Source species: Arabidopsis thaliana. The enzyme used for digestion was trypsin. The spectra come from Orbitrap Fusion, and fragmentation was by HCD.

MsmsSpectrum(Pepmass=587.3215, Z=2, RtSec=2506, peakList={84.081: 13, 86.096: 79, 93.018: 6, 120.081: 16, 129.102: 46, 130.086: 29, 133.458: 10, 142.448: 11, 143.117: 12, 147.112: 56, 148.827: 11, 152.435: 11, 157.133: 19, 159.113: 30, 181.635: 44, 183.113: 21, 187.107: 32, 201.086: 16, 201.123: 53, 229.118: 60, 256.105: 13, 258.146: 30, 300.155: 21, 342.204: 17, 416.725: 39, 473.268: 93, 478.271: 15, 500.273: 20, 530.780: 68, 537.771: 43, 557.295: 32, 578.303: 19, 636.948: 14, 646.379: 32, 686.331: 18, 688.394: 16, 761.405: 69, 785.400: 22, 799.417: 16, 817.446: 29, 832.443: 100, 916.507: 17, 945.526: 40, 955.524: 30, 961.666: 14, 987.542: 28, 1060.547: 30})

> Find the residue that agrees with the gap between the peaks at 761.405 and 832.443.
Gap of 71.038 observed, consistent with residue mass 71.037 for alanine (A).

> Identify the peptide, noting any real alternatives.
* LDLADKELEK: firm, 99%

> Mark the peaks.
84.081 immonium K-NH3, 86.096 immonium L/I, 129.102 y1-H2O, 130.086 y1-NH3, 147.112 y1, 201.123 a2, 229.118 b2, 258.146 y2-H2O, 300.155 int DLA, 342.204 b3, 416.725 y7++, 473.268 y8++, 500.273 y4-H2O, 530.780 y9++, 646.379 y5, 761.405 y6, 785.400 b7, 832.443 y7, 945.526 y8, 1060.547 y9

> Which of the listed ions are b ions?
b2, b3 and b7.

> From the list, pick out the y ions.
y1, y5, y6, y7, y8 and y9.

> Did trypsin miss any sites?
1 (after K6).